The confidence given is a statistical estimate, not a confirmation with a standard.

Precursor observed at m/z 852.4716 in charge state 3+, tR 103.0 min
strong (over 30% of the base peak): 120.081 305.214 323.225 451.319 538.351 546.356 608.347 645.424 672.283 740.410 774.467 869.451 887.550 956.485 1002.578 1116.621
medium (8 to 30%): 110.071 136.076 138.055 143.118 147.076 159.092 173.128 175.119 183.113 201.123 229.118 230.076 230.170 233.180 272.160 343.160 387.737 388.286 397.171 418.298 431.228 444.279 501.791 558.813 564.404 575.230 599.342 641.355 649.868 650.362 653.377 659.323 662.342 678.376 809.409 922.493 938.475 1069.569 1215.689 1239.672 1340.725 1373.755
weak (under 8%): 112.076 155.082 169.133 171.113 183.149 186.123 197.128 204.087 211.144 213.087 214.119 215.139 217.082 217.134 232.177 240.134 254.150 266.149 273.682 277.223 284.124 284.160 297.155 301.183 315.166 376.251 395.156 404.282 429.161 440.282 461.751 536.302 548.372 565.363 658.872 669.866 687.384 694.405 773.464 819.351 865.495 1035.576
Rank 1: [TMTpro]-LQVELDNVTGLLSQ[Deamidated]SDSK[TMTpro] 0.99
Mods: a TMTpro tag on the N-terminus, deamidation on Q14 and a TMTpro tag on K18; Molecular formula: C98[13C]14H189N23[15N]4O39; Monoisotopic mass: 2554.3987 Da; Precursor mass error: -2.2 ppm; Explained intensity: 52%; Cleavages seen: 17 of 17; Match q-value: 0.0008; Observed mass: 2554.393 Da; Order taken from the database: none
Assigned peaks:
| m/z | ion |
|---|---|
| 451.319 | y1+ |
| 538.351 | y2+ |
| 653.377 | y3+ |
| 740.410 | y4+ |
| 869.451 | y5+ |
| 956.485 | y6+ |
| 1069.569 | y7+ |
| 1239.672 | y9+ |
| 1340.725 | y10+ |
| 418.298 | b1+ |
| 546.356 | b2+ |
| 645.424 | b3+ |
| 774.467 | b4+ |
| 887.550 | b5+ |
| 1002.578 | b6+ |
| 1116.621 | b7+ |
| 1215.689 | b8+ |
| 1373.755 | b10+ |
| 938.475 | y6-H2O+ |
| 143.118 | internal-GL-CO |
| 171.113 | internal-GL |
| 173.128 | internal-VT-CO |
| 183.113 | internal-VT-H2O |
| 186.123 | internal-NV-CO |
| 201.123 | internal-VT |
| 214.119 | internal-NV |
| 217.082 | internal-SQ[Deamidated] |
| 229.118 | internal-VE |
| 230.076 | internal-DN |
| 254.150 | internal-TGL-H2O |
| 272.160 | internal-TGL |
| 297.155 | internal-NVT-H2O |
| 315.166 | internal-NVT |
| 343.160 | internal-LDN |
| 305.214 | cleaved tag |

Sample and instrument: This one is from Homo sapiens. Proteins were proteolysed with trypsin. MS/MS on Orbitrap Exploris 480, fragmentation by HCD.